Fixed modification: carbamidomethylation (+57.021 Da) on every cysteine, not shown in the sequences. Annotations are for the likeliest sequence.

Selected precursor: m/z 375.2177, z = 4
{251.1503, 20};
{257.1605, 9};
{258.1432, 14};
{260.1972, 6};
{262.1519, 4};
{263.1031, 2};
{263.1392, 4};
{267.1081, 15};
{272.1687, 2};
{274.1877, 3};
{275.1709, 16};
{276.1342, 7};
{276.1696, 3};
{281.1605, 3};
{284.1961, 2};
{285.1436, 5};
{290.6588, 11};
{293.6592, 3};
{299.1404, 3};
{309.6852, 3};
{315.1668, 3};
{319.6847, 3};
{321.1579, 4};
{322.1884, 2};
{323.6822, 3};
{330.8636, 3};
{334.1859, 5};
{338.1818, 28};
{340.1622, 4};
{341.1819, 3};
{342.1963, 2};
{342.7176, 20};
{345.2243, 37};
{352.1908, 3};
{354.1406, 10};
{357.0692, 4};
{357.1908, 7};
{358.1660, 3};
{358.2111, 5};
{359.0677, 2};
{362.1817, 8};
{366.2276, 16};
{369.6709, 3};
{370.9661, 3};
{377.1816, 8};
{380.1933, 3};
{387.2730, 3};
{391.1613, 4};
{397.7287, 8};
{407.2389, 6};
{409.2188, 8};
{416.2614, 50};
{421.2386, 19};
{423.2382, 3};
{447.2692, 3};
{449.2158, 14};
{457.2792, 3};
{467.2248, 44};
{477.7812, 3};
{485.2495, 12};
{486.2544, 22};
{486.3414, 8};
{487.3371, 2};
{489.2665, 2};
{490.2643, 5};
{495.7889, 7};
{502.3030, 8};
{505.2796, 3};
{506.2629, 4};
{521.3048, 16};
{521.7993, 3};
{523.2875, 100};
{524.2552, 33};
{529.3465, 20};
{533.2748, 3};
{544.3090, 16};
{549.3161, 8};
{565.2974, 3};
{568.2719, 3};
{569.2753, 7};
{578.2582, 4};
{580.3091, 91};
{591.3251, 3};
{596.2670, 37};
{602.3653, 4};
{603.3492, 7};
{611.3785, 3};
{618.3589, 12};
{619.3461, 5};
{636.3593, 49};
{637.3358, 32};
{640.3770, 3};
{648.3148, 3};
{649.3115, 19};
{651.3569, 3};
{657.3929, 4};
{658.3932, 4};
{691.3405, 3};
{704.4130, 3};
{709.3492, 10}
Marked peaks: {"y3 +NPK": 358.21, "y4 +V": 457.28, "y5 +S": 544.31, "y6 +I": 657.39, "y7++ +H": 397.73, "y8++ +V": 447.27, "y9++ +P": 495.79, "y9+++": 330.86, "b2 +HL": 251.15, "b3 +E": 380.19, "b6 +KPV": 704.41, "b7++ +H": 421.24, "b7+++": 281.16, "b8++ +I": 477.78, "b9++ +S": 521.30, "y3-NH3": 341.18, "y6-NH3": 640.38, "b3-H2O": 362.18, "b11-NH3++": 619.35, "parent-NH3++++": 370.97}
Candidate: HLEKPVHISVNPK 90%
Modifications: none | Chemical formula: C68H112N20O18 | Monoisotopic mass: 1496.8463 Da | Mass error: -3.1 ppm | Share of listed intensity explained: 13% | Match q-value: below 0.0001 | Source protein: Large ribosomal subunit protein bL25 (rplY, Q1D293) | Precursor neutral mass: 1496.842 Da | Residues the ladder does not order: H1-L2, N11-K13
Another precursor seems to contribute: HESLELAVAR (3+), giving b2 267.11, y3 345.22, b3 354.14, y4 416.26, b4 467.22, y5 529.35, b5 596.27, y6 658.39, b6 709.35

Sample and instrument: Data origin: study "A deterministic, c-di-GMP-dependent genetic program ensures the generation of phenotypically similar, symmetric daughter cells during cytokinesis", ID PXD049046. Origin (species): Myxococcus xanthus. Conditions of this sample: material: cells; treatment: biotin 100 µM and cephalexin 35 µg/ml; time: 4 h; medium: 1% CTT liquid medium; extract: streptavidin enrichment of biotinylated proteins, on-bead tryptic digest. The peptides come from proteins digested with trypsin. MS/MS on Orbitrap Exploris 480, fragmentation by HCD.